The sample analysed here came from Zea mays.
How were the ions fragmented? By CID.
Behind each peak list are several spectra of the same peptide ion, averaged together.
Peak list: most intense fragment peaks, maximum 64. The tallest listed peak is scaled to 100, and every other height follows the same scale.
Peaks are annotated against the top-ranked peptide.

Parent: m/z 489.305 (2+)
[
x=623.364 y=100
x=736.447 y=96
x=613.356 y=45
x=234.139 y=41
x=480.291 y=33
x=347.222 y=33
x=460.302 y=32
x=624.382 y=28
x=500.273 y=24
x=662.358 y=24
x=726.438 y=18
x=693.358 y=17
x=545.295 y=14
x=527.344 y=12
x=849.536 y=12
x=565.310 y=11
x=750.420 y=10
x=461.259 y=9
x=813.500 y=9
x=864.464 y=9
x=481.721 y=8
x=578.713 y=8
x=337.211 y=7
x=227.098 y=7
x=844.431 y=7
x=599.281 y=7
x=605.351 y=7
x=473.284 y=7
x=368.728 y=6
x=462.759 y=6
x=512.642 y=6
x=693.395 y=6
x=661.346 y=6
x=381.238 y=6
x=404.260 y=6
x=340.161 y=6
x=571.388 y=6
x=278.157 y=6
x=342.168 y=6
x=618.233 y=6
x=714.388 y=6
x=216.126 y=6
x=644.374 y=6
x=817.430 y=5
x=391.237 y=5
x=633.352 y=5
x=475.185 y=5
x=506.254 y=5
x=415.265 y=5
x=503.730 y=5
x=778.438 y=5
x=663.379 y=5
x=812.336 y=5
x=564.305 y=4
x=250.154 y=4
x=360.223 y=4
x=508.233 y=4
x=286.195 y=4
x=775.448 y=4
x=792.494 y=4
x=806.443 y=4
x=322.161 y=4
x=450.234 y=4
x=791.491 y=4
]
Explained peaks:
234.139,y2
347.222,y3
460.302,y4
623.364,y5
736.447,y6
368.728,y6++
849.536,y7
216.126,y2-H2O
605.351,y5-H2O
360.223,y6-NH3++
337.211,b3-H2O
500.273,b4-H2O
613.356,b5-H2O
726.438,b6-H2O
480.291,p-H2O++
Top hit: QILYLISK
Confidence in the match: 0.99
PTMs: none; Chemical formula: C47H80N10O12; Monoisotopic mass: 976.5957 Da; Cleavages seen: 6 of 7; Order not fixed by the main ion series: S7-K8